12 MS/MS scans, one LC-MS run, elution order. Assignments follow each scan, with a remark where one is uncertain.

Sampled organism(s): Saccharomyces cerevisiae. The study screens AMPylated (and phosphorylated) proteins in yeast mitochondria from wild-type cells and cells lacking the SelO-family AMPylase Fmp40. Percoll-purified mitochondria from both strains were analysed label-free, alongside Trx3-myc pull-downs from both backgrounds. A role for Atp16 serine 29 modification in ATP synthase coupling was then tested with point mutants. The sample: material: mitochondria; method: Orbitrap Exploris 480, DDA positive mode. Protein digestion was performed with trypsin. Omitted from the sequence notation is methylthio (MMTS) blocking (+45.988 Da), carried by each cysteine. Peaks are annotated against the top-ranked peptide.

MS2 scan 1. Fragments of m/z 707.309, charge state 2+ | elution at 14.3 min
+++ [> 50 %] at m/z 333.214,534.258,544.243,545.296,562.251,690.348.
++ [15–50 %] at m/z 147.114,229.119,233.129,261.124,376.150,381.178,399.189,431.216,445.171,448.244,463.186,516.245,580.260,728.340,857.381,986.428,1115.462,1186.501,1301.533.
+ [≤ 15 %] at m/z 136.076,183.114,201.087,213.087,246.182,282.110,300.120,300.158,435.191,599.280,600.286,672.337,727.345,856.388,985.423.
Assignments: 599.280: y5+ | 727.345: y6+ | 856.388: y7+ | 985.423: y8+ | 229.119: b2+ | 300.158: b3+ | 136.076: imm(Y)
Top hit: LDAEEEQSSSYR (90%)
Theoretical neutral mass: 1412.6056 Da
Intensity explained: 10%
Bonds covered: 6 of 11
Protein match: Protein SYG1 (SYG1, P40528)
Taxon: Saccharomyces cerevisiae
Order not fixed by the main ion series: L1-D2, S8-R12

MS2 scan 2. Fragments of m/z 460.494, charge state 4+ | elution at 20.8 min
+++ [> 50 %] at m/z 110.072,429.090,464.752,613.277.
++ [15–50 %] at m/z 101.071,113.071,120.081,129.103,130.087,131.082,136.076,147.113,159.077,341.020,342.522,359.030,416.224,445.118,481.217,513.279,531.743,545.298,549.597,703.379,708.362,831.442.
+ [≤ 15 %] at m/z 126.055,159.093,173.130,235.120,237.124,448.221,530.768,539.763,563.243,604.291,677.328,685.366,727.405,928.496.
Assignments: 147.113: y1+ | 235.120: b2+ | 129.103: y1-H2O+ | 130.087: y1-NH3+ | 604.291: b10-NH3++ | 101.071: imm(Q) | 110.072: imm(H) | 120.081: imm(F)
Top hit: HPFHLHGHNFQIVQK (60%)

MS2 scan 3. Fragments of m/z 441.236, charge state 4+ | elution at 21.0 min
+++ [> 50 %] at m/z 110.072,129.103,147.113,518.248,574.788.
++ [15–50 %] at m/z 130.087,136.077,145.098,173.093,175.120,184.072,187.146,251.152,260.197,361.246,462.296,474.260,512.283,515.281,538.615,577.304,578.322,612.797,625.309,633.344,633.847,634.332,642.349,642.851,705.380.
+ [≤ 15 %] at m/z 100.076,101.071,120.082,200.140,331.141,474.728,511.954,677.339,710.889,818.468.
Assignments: 147.113: y1+ | 260.197: y2+ | 361.246: y3+ | 462.296: y4+ | 705.380: y6+ | 818.468: y7+ | 578.322: y10++ | 642.349: y11++ | 710.889: y12++ | 474.260: y12+++ | 511.954: y13+++ | 129.103: y1-H2O+ | 130.087: y1-NH3+ | 633.344: y11-H2O++ | 633.847: y11-NH3++ | 251.152: internal LH | 101.071: imm(Q) | 110.072: imm(H) | 642.851: y11++ 13C
Top hit: NNLHQSIHIQDTTIK (99%)
Theoretical neutral mass: 1760.9169 Da
Intensity explained: 51%
Bonds covered: 10 of 14
Protein match: Mitochondrial translation optimization protein 1 (MTO1, P53070)
Taxon: Saccharomyces cerevisiae
Order not fixed by the main ion series: S6-H8, Q10-D11

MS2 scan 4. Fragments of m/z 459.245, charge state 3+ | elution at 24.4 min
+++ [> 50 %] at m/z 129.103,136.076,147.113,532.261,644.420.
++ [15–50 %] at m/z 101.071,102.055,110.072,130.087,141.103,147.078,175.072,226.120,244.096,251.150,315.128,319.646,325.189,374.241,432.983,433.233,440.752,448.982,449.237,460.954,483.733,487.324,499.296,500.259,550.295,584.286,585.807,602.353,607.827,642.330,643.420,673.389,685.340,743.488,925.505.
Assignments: 147.113: y1+ | 487.324: y4+ | 602.353: y5+ | 673.389: y6+ | 251.150: b2+ | 129.103: y1-H2O+ | 130.087: y1-NH3+ | 584.286: b5-H2O+ | 315.128: internal ADQ | 101.071: imm(Q) | 110.072: imm(H) | 136.076: imm(Y)
Top hit: IHTSYTADQLVK (90%)
Theoretical neutral mass: 1374.7143 Da
Intensity explained: 40%
Bonds covered: 5 of 11
Protein match: 3-hydroxy-3-methylglutaryl-coenzyme A reductase 1 (HMG1, P12683)
Taxon: Saccharomyces cerevisiae
Order not fixed by the main ion series: I1-H2, T3-T6, Q9-V11

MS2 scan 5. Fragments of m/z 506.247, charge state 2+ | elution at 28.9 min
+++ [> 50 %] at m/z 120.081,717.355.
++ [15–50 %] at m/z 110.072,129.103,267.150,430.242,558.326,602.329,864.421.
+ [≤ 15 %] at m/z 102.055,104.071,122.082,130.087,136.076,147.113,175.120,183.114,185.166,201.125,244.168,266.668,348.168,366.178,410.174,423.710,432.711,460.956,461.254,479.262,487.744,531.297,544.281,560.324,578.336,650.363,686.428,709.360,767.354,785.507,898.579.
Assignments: 175.120: y1+ | 430.242: y4+ | 531.297: y5+ | 602.329: y6+ | 717.355: y7+ | 864.421: y8+ | 432.711: y8++ | 410.174: b3+ | 423.710: y8-H2O++ | 267.150: a2+ | 120.081: imm(F)
Top hit: FFDATPTGR (99%)
Theoretical neutral mass: 1010.4821 Da
Intensity explained: 48%
Bonds covered: 6 of 8
Protein match: ATP-dependent bile acid permease (YBT1, P32386)
Taxon: Saccharomyces cerevisiae
Order not fixed by the main ion series: P6-G8

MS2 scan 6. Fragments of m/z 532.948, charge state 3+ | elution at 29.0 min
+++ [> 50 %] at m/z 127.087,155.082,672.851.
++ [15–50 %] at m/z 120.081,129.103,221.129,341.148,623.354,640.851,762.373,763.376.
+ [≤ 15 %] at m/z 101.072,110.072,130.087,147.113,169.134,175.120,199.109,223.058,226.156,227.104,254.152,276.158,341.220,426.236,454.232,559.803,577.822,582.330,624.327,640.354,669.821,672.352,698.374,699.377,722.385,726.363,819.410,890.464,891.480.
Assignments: 147.113: y1+ | 276.158: y2+ | 762.373: y6+ | 890.464: y7+ | 672.352: y11++ | 155.082: b2+ | 254.152: b3+ | 129.103: y1-H2O+ | 130.087: y1-NH3+ | 698.374: y6-CH4SO+ | 640.354: y11-CH4SO++ | 127.087: a2+ | 226.156: a3+ | 341.148: internal PEN | 454.232: internal PENL | 582.330: internal PENLK
Top hit: GPVPENLKPLM[+15.9949]EEK (90%)
Theoretical neutral mass: 1595.8229 Da
Intensity explained: 51%
Bonds covered: 6 of 13
Protein match: Elongation factor G, mitochondrial (MEF1, P25039)
Taxon: Saccharomyces cerevisiae
Order not fixed by the main ion series: G1-P2, P4-L7, P9-E12

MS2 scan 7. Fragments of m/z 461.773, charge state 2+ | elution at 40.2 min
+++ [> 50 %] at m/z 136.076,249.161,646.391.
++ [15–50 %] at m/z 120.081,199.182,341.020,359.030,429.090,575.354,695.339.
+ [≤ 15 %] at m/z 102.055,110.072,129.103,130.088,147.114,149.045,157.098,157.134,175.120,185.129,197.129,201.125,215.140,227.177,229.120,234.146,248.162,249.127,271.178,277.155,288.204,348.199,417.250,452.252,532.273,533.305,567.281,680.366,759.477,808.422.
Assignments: 175.120: y1+ | 288.204: y2+ | 575.354: y5+ | 646.391: y6+ | 759.477: y7+ | 277.155: b2+ | 271.178: y2-NH3+ | 249.161: a2+ | 157.134: internal IA-CO | 185.129: internal IA | 201.125: internal LS | 136.076: imm(Y)
Top hit: YIALSSIR (99%)
Theoretical neutral mass: 921.5284 Da
Intensity explained: 50%
Bonds covered: 5 of 7
Protein match: Calcium permeable stress-gated cation channel 1 (CSC1, Q06538)
Taxon: Saccharomyces cerevisiae
Order not fixed by the main ion series: L4-S6
Looks chimeric with: LLYDEIR (2+, m/z 461.25): 227.177: b2+ | 417.250: y3+ | 532.273: y4+ | 695.339: y5+ | 808.422: y6+

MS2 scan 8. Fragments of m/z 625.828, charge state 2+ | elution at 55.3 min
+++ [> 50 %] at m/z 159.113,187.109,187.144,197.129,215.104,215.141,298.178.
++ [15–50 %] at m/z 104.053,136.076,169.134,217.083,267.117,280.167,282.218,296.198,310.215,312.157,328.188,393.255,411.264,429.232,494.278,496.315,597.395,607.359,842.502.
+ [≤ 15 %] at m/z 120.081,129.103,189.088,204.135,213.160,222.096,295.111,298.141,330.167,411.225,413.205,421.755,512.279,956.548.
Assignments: 842.502: y8+ | 421.755: y8++ | 956.548: y9+ | 295.111: b2+ | 129.103: y1-H2O+ | 267.117: a2+ | 104.053: imm(M) | 136.076: imm(Y)
Top hit: MYNPVDAVLTK (60%)

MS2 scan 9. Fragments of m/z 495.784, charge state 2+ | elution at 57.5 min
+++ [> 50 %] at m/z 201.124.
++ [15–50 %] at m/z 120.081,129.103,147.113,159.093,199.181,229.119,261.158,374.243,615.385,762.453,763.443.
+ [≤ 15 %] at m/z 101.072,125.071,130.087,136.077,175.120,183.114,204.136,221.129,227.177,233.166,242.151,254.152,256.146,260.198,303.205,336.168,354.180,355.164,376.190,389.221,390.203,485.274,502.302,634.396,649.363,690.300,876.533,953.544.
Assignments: 147.113: y1+ | 261.158: y2+ | 374.243: y3+ | 502.302: y4+ | 615.385: y5+ | 762.453: y6+ | 229.119: b2+ | 376.190: b3+ | 129.103: y1-H2O+ | 130.087: y1-NH3+ | 485.274: y4-NH3+ | 201.124: a2+ | 242.151: internal LQ | 389.221: internal FLQ | 101.072: imm(Q) | 120.081: imm(F)
Top hit: DLFLQLNK (99%)
Theoretical neutral mass: 989.5546 Da
Intensity explained: 60%
Bonds covered: 6 of 7
Protein match: Phosphatidylinositol 4-kinase STT4 (STT4, P37297)
Taxon: Saccharomyces cerevisiae
Order not fixed by the main ion series: D1-L2

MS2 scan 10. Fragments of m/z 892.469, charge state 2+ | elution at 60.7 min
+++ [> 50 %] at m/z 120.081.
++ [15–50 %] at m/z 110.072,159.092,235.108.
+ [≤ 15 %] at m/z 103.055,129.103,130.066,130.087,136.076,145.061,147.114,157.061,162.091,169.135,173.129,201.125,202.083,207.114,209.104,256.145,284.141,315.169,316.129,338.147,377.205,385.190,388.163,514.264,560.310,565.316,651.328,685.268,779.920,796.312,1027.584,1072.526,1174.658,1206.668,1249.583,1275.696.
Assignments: 147.114: y1+ | 209.104: b2+ | 338.147: b3+ | 129.103: y1-H2O+ | 130.087: y1-NH3+ | 779.920: y14-NH3++ | 202.083: internal NS | 207.114: internal SF-CO | 235.108: internal SF | 110.072: imm(H) | 120.081: imm(F)
Top hit: AHEIQGIIALENSFNK (60%)

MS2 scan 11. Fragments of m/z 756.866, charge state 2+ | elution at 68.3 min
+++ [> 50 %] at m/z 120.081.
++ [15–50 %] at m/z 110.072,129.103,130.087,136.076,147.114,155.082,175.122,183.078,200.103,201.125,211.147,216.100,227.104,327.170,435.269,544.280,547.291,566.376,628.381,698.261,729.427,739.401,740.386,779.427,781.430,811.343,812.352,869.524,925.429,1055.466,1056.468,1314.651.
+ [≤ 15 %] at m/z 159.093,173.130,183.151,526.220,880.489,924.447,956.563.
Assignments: 175.122: y1+ | 526.220: y4+ | 698.261: y6+ | 811.343: y7+ | 1055.466: y9+ | 155.082: b2-H2O+ | 327.170: b4-H2O+ | 812.352: y7+ 13C
Top hit: ATATIMLLGDTCTR (90%)
Theoretical neutral mass: 1511.7146 Da
Intensity explained: 18%
Bonds covered: 5 of 13
Protein match: Lipoyl synthase, mitochondrial (LIP5, P32875)
Taxon: Saccharomyces cerevisiae
Order not fixed by the main ion series: A1-I5, M6-L7, G9-D10, T11-T13

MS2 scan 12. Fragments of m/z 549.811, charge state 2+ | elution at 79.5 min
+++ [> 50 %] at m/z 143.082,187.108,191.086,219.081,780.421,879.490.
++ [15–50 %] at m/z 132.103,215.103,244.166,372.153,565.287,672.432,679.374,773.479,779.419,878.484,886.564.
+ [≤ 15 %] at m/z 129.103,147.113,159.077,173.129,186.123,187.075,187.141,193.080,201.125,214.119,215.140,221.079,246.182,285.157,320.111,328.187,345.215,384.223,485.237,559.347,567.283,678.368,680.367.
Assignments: 147.113: y1+ | 246.182: y2+ | 187.108: b2+ | 129.103: y1-H2O+
Top hit: SVMHLERVK (90%)
Theoretical neutral mass: 1097.6015 Da
Intensity explained: 11%
Bonds covered: 3 of 8
Protein match: AAA ATPase (SAP1, A6ZQZ7)
Taxon: Saccharomyces cerevisiae
Order not fixed by the main ion series: S1-V2, M3-R7